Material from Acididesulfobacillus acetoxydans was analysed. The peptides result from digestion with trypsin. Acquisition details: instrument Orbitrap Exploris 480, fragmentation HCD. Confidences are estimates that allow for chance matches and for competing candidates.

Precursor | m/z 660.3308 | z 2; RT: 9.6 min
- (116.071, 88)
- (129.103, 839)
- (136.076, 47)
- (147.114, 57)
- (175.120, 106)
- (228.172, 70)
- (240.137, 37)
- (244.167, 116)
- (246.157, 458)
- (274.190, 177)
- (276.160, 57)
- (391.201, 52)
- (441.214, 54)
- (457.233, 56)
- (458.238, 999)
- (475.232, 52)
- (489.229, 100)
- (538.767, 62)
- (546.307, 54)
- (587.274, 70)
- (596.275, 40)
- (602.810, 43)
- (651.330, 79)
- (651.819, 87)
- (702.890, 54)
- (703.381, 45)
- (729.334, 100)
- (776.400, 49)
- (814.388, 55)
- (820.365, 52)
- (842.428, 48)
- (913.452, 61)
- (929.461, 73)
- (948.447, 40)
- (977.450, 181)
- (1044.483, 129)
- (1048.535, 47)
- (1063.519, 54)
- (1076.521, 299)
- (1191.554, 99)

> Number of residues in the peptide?
Residue count: 11.

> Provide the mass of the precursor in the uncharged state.
1318.647 Da, i.e. (m/z − 1.00728) × 2.

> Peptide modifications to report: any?
None.

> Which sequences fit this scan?
KFDSIGQHMEK
Posterior probability: 0.99

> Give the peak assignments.
129.10 (y1-H2O), 147.11 (y1), 276.16 (y2), 391.20 (b3), 457.23 (b8++), 587.27 (b10++), 596.28 (y10++), 651.33 (parent-H2O++), 651.82 (parent-NH3++), 729.33 (y6), 776.40 (b7), 842.43 (y7), 913.45 (b8), 929.46 (y8), 1044.48 (b9), 1191.55 (y10)

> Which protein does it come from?
LarA-like N-terminal domain-containing protein (DEACI_0069, A0A8S0XB46), residues 232 to 242.